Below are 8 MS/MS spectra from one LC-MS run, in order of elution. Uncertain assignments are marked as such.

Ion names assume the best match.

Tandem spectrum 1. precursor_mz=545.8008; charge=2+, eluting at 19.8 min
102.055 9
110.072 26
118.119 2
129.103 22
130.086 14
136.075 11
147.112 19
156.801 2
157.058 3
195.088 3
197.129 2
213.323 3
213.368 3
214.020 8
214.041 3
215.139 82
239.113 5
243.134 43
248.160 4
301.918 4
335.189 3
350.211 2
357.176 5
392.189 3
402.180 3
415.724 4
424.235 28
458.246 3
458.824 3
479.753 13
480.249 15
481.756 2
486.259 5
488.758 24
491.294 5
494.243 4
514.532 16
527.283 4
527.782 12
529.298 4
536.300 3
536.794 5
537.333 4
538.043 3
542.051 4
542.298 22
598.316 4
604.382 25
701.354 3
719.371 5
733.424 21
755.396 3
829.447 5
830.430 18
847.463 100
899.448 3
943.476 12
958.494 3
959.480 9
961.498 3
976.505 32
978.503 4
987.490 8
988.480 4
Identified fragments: 102.06 -> imm. E, 129.10 -> y1-18, 130.09 -> y1-17, 147.11 -> y1, 215.14 -> a2, 243.13 -> b2, 248.16 -> y2, 335.19 -> y3, 357.18 -> b3, 415.72 -> y7-17^2, 424.24 -> y7^2, 479.75 -> y8-18^2, 480.25 -> y8-17^2, 488.76 -> y8^2, 491.29 -> y4, 536.30 -> p-18^2, 536.79 -> p-17^2, 604.38 -> y5, 733.42 -> y6, 755.40 -> b6, 829.45 -> y7-18, 830.43 -> y7-17, 847.46 -> y7, 943.48 -> b8, 958.49 -> y8-18, 959.48 -> y8-17, 976.51 -> y8
Hits: {"LENELRSTK with an M+1 precursor": 0.99}
Observed mass: 1089.587 Da (M+1 peak)

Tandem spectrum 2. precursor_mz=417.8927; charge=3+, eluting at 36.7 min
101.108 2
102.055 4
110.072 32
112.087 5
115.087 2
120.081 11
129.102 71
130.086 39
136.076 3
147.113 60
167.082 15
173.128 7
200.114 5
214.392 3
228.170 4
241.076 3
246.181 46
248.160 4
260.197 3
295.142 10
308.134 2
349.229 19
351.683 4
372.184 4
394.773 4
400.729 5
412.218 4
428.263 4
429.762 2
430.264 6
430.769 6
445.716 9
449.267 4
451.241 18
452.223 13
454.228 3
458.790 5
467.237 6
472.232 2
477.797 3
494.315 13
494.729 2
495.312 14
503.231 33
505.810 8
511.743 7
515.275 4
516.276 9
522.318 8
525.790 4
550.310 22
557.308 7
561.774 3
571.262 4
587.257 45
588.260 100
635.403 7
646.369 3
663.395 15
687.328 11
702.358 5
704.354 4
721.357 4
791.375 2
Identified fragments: 101.11 -> imm. K, 110.07 -> imm. H, 112.09 -> imm. R-17, 129.10 -> y1-18, 130.09 -> y1-17, 147.11 -> y1, 200.11 -> b1, 248.16 -> y2, 295.14 -> y5^2, 351.68 -> y6^2, 400.73 -> b7^2, 412.22 -> p-17^3, 451.24 -> b4, 522.32 -> a5, 550.31 -> b5, 571.26 -> y5-18, 635.40 -> a6, 646.37 -> b6-17, 663.40 -> b6, 702.36 -> y6
Hits: {"[Carbamyl]-RPPGVLHCTTK": 0.80, "another sequence or form": 0.20}
Observed mass: 1250.656 Da

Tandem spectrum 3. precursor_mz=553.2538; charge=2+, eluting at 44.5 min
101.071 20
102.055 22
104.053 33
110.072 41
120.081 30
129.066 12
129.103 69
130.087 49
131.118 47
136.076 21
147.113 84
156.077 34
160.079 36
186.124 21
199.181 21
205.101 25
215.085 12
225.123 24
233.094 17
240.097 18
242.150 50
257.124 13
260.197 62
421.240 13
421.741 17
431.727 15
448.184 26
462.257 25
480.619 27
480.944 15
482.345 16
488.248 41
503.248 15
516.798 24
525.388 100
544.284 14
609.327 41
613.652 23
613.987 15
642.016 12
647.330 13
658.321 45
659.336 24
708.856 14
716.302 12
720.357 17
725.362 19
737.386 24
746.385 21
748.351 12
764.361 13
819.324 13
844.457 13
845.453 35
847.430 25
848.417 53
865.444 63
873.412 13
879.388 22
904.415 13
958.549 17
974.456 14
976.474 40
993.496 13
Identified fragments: 102.06 -> imm. E, 104.05 -> imm. M, 110.07 -> imm. H, 136.08 -> imm. Y, 156.08 -> y1, 205.10 -> a2, 215.09 -> b2-18, 233.09 -> b2, 448.18 -> b4, 658.32 -> b6, 873.41 -> y7, 974.46 -> y8
Hits: {"MTTNPIYEH": 0.75, "another sequence or form": 0.25}
Observed mass: 1104.493 Da

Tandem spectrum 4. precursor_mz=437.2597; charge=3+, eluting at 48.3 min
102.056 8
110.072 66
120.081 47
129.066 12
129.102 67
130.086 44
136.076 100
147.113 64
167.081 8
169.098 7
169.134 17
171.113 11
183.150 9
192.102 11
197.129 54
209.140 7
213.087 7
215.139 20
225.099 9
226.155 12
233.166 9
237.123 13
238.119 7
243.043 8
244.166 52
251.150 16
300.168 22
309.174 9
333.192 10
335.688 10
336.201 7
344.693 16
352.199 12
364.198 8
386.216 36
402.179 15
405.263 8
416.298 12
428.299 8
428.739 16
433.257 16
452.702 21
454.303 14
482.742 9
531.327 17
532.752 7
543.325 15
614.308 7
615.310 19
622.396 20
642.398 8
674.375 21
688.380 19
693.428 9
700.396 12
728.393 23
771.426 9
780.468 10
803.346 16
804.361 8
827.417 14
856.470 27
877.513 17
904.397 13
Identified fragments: 110.07 -> imm. H, 129.10 -> y1-18, 130.09 -> y1-17, 147.11 -> y1, 169.10 -> int. AP, 169.13 -> a2, 197.13 -> b2, 226.16 -> y2-18, 244.17 -> y2, 300.17 -> b6-18^2, 309.17 -> b6^2, 335.69 -> b7-18^2, 336.20 -> int. VVH, 344.69 -> b7^2, 405.26 -> a4, 428.74 -> b9^2, 433.26 -> b4, 454.30 -> y4, 622.40 -> y6, 688.38 -> b7, 693.43 -> y7, 780.47 -> y8, 856.47 -> b9, 877.51 -> y9
Hits: {"PVVHPSAPAPLPK": 0.99}
Observed mass: 1308.757 Da

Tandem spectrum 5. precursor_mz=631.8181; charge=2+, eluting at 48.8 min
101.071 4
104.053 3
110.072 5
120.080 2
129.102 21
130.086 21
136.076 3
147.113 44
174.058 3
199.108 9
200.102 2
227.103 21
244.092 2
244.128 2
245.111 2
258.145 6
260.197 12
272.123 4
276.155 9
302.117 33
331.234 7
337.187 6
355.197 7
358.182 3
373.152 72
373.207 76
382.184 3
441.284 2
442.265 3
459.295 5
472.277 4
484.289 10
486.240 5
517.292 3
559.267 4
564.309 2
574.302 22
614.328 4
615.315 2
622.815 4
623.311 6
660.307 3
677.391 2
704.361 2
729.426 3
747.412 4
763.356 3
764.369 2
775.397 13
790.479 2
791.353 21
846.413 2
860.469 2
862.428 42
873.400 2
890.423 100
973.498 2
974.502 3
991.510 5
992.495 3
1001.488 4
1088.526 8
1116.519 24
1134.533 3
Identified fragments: 104.05 -> imm. M, 129.10 -> y1-18, 130.09 -> y1-17, 147.11 -> y1, 199.11 -> int. PE-28, 227.10 -> int. PE, 244.13 -> a3, 258.15 -> y2-18, 272.12 -> b3, 276.16 -> y2, 355.20 -> y3-18, 373.21 -> y3, 472.28 -> y4, 559.27 -> b5, 574.30 -> y10^2, 622.82 -> p-18^2, 660.31 -> b6, 704.36 -> y6, 763.36 -> a7, 791.35 -> b7, 860.47 -> y7, 862.43 -> a8, 873.40 -> b8-17, 890.42 -> b8, 973.50 -> y8-18, 991.51 -> y8, 1088.53 -> a10, 1116.52 -> b10
Hits: {"DGVMRTMVPEK": 0.99}
Observed mass: 1261.622 Da

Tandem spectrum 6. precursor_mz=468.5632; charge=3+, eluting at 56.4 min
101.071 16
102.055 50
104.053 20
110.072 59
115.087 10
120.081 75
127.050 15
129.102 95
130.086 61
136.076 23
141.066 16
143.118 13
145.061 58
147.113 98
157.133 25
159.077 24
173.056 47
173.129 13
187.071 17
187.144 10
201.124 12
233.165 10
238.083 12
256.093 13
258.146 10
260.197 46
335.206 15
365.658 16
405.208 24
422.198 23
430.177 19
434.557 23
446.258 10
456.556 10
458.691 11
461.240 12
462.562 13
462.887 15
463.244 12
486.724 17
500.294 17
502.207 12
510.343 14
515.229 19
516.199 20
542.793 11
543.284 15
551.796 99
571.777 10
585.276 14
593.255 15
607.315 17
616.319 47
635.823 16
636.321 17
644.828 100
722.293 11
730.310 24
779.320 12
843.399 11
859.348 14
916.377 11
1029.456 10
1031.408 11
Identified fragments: 102.06 -> imm. E, 110.07 -> imm. H, 120.08 -> imm. F, 129.10 -> y1-18, 130.09 -> y1-17, 145.06 -> a2, 147.11 -> y1, 159.08 -> int. GE-28, 173.06 -> b2, 187.07 -> int. GE, 187.14 -> y3^2, 260.20 -> y2, 462.56 -> p-18^3, 462.89 -> p-17^3, 500.29 -> y8^2, 510.34 -> y4, 516.20 -> b9^2, 542.79 -> y9-18^2, 543.28 -> y9-17^2, 551.80 -> y9^2, 607.32 -> y10-18^2, 616.32 -> y10^2, 635.82 -> y11-18^2, 636.32 -> y11-17^2, 644.83 -> y11^2, 779.32 -> b7, 1031.41 -> b9
Hits: {"N[Deamidated]GECFRADHLLK": 0.99}
Observed mass: 1402.668 Da

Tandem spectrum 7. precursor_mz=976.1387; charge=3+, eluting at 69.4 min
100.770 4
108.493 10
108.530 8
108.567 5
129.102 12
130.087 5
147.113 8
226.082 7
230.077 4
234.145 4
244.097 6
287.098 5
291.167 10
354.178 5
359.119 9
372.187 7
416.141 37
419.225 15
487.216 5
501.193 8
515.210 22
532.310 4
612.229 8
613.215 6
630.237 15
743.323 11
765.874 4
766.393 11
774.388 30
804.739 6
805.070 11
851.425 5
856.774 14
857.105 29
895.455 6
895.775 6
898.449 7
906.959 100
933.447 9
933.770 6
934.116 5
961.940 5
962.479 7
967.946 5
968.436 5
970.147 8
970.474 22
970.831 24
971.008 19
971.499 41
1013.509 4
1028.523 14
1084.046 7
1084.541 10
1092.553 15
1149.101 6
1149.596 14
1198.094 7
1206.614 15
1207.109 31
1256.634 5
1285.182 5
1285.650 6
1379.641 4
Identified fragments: no assignments
Hits: no peptide assigned
Observed mass: 2925.394 Da

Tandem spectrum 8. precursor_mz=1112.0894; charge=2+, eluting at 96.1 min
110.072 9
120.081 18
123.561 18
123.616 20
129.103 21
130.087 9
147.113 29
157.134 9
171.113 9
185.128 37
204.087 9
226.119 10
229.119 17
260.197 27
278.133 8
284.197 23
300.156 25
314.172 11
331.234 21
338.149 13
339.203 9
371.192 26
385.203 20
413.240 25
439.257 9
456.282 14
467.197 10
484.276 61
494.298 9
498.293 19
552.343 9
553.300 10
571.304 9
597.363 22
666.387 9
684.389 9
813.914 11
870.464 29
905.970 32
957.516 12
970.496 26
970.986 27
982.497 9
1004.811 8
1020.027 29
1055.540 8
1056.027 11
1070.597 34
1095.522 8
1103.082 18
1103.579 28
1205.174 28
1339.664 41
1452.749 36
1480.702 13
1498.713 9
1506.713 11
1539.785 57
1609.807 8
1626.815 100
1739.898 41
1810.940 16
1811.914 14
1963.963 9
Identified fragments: 129.10 -> y1-18, 130.09 -> y1-17, 147.11 -> y1, 157.13 -> a2, 171.11 -> int. AV, 185.13 -> b2, 229.12 -> int. VE, 260.20 -> y2, 284.20 -> b3, 300.16 -> int. AVE, 314.17 -> int. EAL, 331.23 -> y3, 371.19 -> int. AVEA, 413.24 -> b4, 456.28 -> a5, 484.28 -> b5, 494.30 -> y4, 597.36 -> b6, 666.39 -> b7-18, 684.39 -> b7, 813.91 -> y15^2, 905.97 -> y17^2, 957.52 -> y8, 970.50 -> y18^2, 982.50 -> b19^2, 1020.03 -> y19^2, 1055.54 -> y20^2, 1070.60 -> y9, 1103.08 -> p-18^2, 1103.58 -> p-17^2, 1339.66 -> y12, 1452.75 -> y13, 1539.79 -> y14, 1626.82 -> y15, 1739.90 -> y16, 1810.94 -> y17, 1963.96 -> b19
Hits: {"LAVEALSSLDGD[Dehydrated]LSGRYYALK": 0.45, "LAVEALSSLD[Dehydrated]GDLSGRYYALK": 0.45}
Localization is not certain.
Observed mass: 2222.164 Da

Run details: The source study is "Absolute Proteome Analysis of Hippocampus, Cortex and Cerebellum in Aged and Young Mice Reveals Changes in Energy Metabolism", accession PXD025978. Sampled organism(s): Mus musculus. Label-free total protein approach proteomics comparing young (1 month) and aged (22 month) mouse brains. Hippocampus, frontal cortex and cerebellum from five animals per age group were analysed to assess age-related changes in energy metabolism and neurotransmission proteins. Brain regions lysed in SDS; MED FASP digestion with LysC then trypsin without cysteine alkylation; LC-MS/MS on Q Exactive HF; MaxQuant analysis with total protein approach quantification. Experimental condition: strain: C57BL/10J; extract: SDS lysate, MED FASP LysC and trypsin digest. Protease: trypsin. Recorded with HCD fragmentation (instrument: Q Exactive HF).